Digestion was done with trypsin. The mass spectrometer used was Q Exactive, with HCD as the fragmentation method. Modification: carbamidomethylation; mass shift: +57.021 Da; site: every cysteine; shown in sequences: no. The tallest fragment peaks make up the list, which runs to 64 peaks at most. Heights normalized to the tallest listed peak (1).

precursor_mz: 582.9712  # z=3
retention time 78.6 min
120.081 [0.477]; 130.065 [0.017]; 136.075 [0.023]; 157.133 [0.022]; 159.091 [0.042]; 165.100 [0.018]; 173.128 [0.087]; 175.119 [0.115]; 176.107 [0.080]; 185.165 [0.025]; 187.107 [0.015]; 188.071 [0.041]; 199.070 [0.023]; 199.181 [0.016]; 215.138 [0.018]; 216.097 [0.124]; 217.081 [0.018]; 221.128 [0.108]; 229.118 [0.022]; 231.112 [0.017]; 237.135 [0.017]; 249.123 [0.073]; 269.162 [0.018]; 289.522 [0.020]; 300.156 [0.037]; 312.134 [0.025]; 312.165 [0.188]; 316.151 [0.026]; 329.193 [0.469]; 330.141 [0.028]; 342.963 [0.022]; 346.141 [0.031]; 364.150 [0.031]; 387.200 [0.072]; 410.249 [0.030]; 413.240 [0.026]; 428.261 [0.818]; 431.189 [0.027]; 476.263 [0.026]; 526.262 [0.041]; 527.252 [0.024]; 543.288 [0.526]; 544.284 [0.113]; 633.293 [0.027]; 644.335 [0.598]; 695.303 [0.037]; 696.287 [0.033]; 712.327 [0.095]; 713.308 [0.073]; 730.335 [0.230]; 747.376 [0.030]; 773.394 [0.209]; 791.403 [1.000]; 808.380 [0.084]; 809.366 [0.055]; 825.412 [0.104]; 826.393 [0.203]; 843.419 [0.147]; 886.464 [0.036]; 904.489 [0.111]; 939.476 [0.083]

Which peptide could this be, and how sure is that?
TNNTLADLIFTDVPGR - 0.99

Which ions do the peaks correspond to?
y1+ (175.119) | y3+ (329.193) | y3++ (165.100) | y4+ (428.261) | y5+ (543.288) | y6+ (644.335) | y7+ (791.403) | y8+ (904.489) | b2+ (216.097) | b3+ (330.141) | b4+ (431.189) | b7+ (730.335) | b8+ (843.419) | y3-NH3+ (312.165) | y4-H2O+ (410.249) | y7-H2O+ (773.394) | y7-H2O++ (387.200) | b2-NH3+ (199.070) | b5-H2O+ (526.262) | b7-H2O+ (712.327) | b7-NH3+ (713.308) | b8-H2O+ (825.412) | b8-NH3+ (826.393) | b9-NH3+ (939.476) | int TL (215.138) | int TD (217.081) | int FT-CO (221.128) | int DL (229.118) | int FT-H2O (231.112) | int FT (249.123) | int LAD (300.156) | int TDV (316.151) | int FTD-H2O (346.141) | int FTD (364.150) | int LADL (413.240) | imm. F (120.081)

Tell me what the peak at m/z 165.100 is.
The signal at m/z 165.100 is annotated y3++: the last 3 residues (PGR), charge 2+.

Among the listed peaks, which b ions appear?
b2, b3, b4, b7 and b8.